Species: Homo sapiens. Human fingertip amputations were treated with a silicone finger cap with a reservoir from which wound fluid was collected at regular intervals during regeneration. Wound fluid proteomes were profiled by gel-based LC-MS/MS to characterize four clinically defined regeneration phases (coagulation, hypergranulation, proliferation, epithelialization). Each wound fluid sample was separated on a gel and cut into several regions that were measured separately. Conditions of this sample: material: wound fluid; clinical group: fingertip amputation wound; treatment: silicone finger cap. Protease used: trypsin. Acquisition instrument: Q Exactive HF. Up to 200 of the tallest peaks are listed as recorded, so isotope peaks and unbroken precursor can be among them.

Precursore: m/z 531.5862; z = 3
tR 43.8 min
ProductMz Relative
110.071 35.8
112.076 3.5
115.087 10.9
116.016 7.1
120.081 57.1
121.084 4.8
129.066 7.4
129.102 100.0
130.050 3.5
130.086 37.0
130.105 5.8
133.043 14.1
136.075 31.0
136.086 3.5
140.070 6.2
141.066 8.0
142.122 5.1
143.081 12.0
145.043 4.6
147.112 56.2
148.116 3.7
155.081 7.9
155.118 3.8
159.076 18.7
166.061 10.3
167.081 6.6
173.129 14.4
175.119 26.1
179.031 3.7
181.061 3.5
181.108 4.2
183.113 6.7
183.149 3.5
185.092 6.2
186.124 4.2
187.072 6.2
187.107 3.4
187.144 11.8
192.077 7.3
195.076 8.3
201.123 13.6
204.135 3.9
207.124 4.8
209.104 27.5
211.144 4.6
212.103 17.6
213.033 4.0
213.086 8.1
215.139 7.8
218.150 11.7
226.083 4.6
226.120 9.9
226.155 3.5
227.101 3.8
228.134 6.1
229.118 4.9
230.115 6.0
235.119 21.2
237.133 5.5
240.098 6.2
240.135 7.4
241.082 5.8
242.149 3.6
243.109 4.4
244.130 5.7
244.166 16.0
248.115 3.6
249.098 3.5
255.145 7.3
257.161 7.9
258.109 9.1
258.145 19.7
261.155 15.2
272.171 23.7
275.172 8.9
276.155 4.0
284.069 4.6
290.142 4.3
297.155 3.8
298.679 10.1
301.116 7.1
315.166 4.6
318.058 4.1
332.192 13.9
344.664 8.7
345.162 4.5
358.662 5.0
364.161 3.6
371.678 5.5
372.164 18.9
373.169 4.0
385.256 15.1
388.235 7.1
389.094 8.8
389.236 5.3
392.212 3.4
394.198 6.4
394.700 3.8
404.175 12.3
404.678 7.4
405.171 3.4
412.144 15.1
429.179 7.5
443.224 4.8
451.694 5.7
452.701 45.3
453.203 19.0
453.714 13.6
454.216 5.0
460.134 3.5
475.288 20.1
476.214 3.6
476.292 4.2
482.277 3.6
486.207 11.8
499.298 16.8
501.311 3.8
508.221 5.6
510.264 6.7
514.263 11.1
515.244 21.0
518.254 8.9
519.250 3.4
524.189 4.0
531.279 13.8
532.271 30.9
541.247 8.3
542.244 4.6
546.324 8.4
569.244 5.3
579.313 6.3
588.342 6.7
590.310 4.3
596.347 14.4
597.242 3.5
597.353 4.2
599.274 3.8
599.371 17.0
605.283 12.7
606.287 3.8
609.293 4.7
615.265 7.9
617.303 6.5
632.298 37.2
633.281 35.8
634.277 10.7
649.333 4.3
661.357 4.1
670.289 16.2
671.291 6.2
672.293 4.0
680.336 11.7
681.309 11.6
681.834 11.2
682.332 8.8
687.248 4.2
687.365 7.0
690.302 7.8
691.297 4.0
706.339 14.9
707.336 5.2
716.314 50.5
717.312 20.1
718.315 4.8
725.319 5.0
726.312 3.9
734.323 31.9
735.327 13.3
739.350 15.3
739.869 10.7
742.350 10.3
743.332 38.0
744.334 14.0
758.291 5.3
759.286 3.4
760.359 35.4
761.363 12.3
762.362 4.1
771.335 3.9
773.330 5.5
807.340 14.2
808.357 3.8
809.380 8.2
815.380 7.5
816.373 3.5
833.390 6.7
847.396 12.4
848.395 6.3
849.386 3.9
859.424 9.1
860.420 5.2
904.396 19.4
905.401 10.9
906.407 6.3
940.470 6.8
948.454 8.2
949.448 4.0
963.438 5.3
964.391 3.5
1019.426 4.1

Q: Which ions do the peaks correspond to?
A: 147.112: y1 | 261.155: y2 | 332.192: y3 | 518.254: y4 | 632.298: y5 | 760.359: y6 | 859.424: y7 | 209.104: b2 | 372.164: b3 | 486.207: b5 | 633.281: b6 | 734.323: b7 | 833.390: b8 | 129.102: y1-H2O | 130.086: y1-NH3 | 244.130: y2-NH3 | 315.166: y3-NH3 | 742.350: y6-H2O | 743.332: y6-NH3 | 371.678: y6-H2O^2 | 615.265: b6-H2O | 716.314: b7-H2O | 358.662: b7-H2O^2 | 815.380: b8-H2O | 181.108: a2 | 605.283: a6 | 443.224: internal-TVQN | 110.071: imm(H) | 120.081: imm(F) | 136.075: imm(Y) | 121.084: imm(F) 13C | 130.105: y1-H2O 13C | 148.116: y1 13C | 373.169: b3 13C | 606.287: a6 13C | 717.312: b7-H2O 13C | 718.315: b7-H2O 13C2 | 735.327: b7 13C | 744.334: y6-NH3 13C | 761.363: y6 13C | 762.362: y6 13C2 | 860.420: y7 13C

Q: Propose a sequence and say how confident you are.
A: AHYGGFTVQNE[+57.0215]ANK - 90%

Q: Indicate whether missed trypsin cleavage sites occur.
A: None present.

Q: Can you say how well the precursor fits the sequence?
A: The m/z should be 531.5866 in theory, so the error is -0.7 ppm.

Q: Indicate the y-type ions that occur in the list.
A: y1, y2, y3, y4, y5, y6 and y7.